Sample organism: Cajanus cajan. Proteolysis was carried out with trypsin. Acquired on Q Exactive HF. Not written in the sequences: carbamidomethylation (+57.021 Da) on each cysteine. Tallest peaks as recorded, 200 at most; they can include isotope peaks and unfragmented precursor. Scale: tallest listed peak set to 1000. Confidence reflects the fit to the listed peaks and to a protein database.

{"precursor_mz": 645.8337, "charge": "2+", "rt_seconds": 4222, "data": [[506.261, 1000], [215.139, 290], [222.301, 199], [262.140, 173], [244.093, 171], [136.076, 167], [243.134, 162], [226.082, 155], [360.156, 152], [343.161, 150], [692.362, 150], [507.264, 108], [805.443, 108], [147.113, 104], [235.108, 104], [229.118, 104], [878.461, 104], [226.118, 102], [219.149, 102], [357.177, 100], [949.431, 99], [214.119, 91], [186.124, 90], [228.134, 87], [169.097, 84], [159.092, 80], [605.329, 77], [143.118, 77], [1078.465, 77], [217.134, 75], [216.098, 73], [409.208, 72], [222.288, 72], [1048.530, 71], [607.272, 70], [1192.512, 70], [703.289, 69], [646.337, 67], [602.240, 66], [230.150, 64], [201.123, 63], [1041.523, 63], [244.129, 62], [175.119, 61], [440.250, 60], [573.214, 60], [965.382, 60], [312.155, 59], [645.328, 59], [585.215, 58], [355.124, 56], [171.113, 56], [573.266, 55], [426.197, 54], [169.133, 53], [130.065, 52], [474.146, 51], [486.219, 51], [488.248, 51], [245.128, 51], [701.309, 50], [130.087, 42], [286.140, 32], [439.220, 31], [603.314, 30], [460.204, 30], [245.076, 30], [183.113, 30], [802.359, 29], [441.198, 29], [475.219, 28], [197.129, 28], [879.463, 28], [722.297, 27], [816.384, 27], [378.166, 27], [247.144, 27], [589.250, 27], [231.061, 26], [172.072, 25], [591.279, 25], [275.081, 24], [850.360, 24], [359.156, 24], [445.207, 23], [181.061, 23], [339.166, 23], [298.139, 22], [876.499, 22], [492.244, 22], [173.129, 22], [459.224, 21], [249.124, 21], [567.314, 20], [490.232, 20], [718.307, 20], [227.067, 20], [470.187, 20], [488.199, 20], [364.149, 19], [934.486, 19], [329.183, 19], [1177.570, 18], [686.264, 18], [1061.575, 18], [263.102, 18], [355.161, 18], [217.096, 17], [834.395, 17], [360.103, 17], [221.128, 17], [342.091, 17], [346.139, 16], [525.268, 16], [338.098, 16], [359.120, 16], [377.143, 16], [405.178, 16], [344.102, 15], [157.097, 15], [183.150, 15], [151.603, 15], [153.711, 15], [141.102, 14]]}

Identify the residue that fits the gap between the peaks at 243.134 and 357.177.
They sit 114.043 apart, and that matches asparagine (N) (residue mass 114.043).

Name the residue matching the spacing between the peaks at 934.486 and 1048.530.
The two peaks differ by 114.044; this matches asparagine (N), residue mass 114.043.

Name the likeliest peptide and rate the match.
LENELSVPFDK
Assignment confidence: confident, 99%

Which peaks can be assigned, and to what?
y1-NH3 130.087, y1 147.113, a2 215.139, b2 243.134, y2-H2O 244.129, y2 262.140, a3 329.183, b3-H2O 339.166, b3 357.177, internal PFD 360.156, y3 409.208, internal VPFD 459.224, b4 486.219, y4-H2O 488.248, y4 506.261, y4 isotope 507.264, y5 605.329, y6 692.362, y7 805.443, y8 934.486, y9 1048.530, y10 1177.570

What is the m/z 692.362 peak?
m/z 692.362 is labelled y6, which refers to the last 6 residues (SVPFDK), charge 1+.